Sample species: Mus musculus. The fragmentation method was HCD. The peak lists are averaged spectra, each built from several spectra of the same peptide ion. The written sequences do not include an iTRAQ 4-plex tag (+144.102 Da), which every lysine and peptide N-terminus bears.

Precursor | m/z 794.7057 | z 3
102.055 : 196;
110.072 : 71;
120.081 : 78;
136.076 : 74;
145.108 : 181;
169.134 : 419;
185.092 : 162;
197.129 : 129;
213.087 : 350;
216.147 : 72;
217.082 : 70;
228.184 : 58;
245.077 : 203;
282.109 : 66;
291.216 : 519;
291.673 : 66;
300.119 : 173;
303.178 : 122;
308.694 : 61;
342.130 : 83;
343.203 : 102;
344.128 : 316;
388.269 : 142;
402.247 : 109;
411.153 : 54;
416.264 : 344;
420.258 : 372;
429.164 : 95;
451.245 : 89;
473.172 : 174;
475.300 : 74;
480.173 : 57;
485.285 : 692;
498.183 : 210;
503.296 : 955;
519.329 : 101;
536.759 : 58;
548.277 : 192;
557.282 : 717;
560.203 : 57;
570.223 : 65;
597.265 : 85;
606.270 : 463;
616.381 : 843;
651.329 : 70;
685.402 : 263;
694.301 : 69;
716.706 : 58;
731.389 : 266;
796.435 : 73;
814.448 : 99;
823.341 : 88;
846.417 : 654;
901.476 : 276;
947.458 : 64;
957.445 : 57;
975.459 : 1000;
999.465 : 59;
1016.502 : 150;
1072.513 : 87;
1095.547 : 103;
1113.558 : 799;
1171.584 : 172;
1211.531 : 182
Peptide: ASLSPMDEPVPDSES(+79.97)PVEK 98%
PTMs: phosphorylation on S15
Elemental formula: C93[13C]6H161N22[15N]2O39PS
Share of listed intensity explained: 89%
Protein: Microtubule-associated protein 1B (Map1b, P14873)
Position in protein: 1370-1388
Organism: Mus musculus
Residues the ladder does not order: P5-M6, P11-S15
Explained peaks:
- 102.055: imm(E)
- 145.108: whole tag
- 169.134: PV-28 internal
- 185.092: SP internal
- 197.129: PV internal
- 213.087: PD internal
- 216.147: b1
- 217.082: SE internal
- 245.077: DE internal
- 282.109: PDS-18 internal
- 291.216: y1
- 300.119: PDS internal
- 303.178: b2
- 308.694: y4^2+
- 342.130: DEP internal
- 343.203: y5-98^2+
- 344.128: PMD internal
- 388.269: a3
- 402.247: y2-18
- 416.264: b3
- 420.258: y2
- 429.164: PDSE internal
- 451.245: y7-98^2+
- 473.172: PMDE internal
- 475.300: a4
- 485.285: b4-18
- 503.296: b4
- 519.329: y3
- 557.282: y9-98^2+
- 570.223: PMDEP internal
- 597.265: y9-18^2+
- 606.270: y9^2+
- 616.381: y4
- 685.402: y5-98
- 731.389: b6
- 814.448: y6-98
- 846.417: b7
- 901.476: y7-98
- 947.458: a8
- 957.445: b8-18
- 975.459: b8
- 1016.502: y8-98
- 1072.513: b9
- 1113.558: y9-98
- 1171.584: b10
- 1211.531: y9